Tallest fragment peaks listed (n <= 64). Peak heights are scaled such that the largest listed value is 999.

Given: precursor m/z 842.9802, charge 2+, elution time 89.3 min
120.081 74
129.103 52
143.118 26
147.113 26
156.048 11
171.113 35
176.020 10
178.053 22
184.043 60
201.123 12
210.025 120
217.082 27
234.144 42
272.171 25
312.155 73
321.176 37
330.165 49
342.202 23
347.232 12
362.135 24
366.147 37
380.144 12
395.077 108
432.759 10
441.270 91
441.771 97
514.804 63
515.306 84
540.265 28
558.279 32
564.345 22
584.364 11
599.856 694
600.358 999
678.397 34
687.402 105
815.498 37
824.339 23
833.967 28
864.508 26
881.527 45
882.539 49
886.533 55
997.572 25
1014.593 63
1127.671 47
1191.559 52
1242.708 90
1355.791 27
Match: ESIIDIQAKPVAVSSK 99%
Elemental formula: C74H129N19O25
Calculated mass: 1683.9407 Da
Mass error: +3.1 ppm
Bonds covered: 11 of 15
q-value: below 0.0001
Protein's organism: Drosophila melanogaster
Precursor neutral mass: 1683.946 Da
Fragment ions:
120.081 74 ?
129.103 52 y1-H2O
143.118 26 ?
147.113 26 y1
156.048 11 ?
171.113 35 ?
176.020 10 ?
178.053 22 ?
184.043 60 ?
201.123 12 ?
210.025 120 ?
217.082 27 b2
234.144 42 y2
272.171 25 ?
312.155 73 b3-H2O
321.176 37 y3
330.165 49 b3
342.202 23 internal-IID
347.232 12 ?
362.135 24 ?
366.147 37 ?
380.144 12 ?
395.077 108 ?
432.759 10 ?
441.270 91 ?
441.771 97 ?
514.804 63 ?
515.306 84 ?
540.265 28 b5-H2O
558.279 32 b5
564.345 22 y11^2
584.364 11 ?
599.856 694 ?
600.358 999 ?
678.397 34 y13^2
687.402 105 y7
815.498 37 y8
824.339 23 ?
833.967 28 precursor-H2O^2
864.508 26 ?
881.527 45 ?
882.539 49 ?
886.533 55 y9
997.572 25 y10-NH3
1014.593 63 y10
1127.671 47 y11
1191.559 52 ?
1242.708 90 y12
1355.791 27 y13

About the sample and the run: Sample organism: Drosophila melanogaster. Sample conditions: material: whole larvae lysate; extract: anti-Myc immunoprecipitation. The protein sample was treated with trypsin for digestion. Instrument for these spectra: Q Exactive.